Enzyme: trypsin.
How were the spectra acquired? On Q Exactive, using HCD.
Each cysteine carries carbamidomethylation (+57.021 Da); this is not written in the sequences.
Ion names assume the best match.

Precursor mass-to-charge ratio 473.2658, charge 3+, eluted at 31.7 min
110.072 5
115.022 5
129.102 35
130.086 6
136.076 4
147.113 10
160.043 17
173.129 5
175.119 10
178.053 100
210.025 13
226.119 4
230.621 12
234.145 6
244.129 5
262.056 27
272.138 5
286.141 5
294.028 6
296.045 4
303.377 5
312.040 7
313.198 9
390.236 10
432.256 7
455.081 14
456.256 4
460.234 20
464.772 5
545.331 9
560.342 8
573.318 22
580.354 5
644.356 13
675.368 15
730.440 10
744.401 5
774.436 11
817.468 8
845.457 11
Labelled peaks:
y1 147.11
y3 390.24
y5 560.34
y6 675.37
y7 774.44
b3 313.20
b4 460.23
b4++ 230.62
b5 573.32
b6 644.36
y1-H2O 129.10
y1-NH3 130.09
y2-H2O 244.13
b6-CH4SO 580.35
AVD internal 286.14
Top hit: RGVM(+15.99)LAVDAVKDK - near certain, 99%
Mods: oxidation on M4; Chemical formula: C60H108N18O19S; Monoisotopic mass: 1416.7759 Da; Precursor error: -0.2 ppm; Neutral mass: 1416.776 Da; Order not fixed by the main ion series: R1-V3, A9-V10, K11-D12